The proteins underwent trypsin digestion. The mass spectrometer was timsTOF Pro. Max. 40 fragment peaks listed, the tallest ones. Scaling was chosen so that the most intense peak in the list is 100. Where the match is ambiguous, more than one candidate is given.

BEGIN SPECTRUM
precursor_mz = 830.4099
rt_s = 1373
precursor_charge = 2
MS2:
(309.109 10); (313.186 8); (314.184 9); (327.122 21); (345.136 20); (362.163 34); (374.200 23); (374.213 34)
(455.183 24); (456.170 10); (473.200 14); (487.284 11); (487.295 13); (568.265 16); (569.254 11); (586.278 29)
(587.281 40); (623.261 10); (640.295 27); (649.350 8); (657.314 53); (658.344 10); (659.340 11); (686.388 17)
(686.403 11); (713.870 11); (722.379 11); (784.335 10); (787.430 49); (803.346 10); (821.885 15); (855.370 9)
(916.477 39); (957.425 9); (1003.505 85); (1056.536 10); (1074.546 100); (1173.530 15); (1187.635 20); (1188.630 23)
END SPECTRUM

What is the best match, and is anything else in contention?
#1 ESQQLASETQALAQR: firm

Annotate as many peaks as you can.
y3 at 374.213, y4 at 487.295, y6 at 686.388, y7 at 787.430, y8 at 916.477, y9 at 1003.505, y10 at 1074.546, y11 at 1187.635, y12^2+ at 658.344, y13^2+ at 722.379, b3 at 345.136, b4 at 473.200, b5 at 586.278, b6 at 657.314, b11 at 1173.530, y10-H2O at 1056.536, y12-H2O^2+ at 649.350, y13-NH3^2+ at 713.870, b3-H2O at 327.122, b4-H2O at 455.183, b4-NH3 at 456.170, b5-H2O at 568.265, b5-NH3 at 569.254, b6-NH3 at 640.295, b8-H2O at 855.370, b9-NH3 at 957.425, parent-NH3^2+ at 821.885, QLA internal at 313.186, y11 isotope at 1188.630

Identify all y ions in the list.
y3, y4, y6, y7, y8, y9, y10, y11, y12 and y13.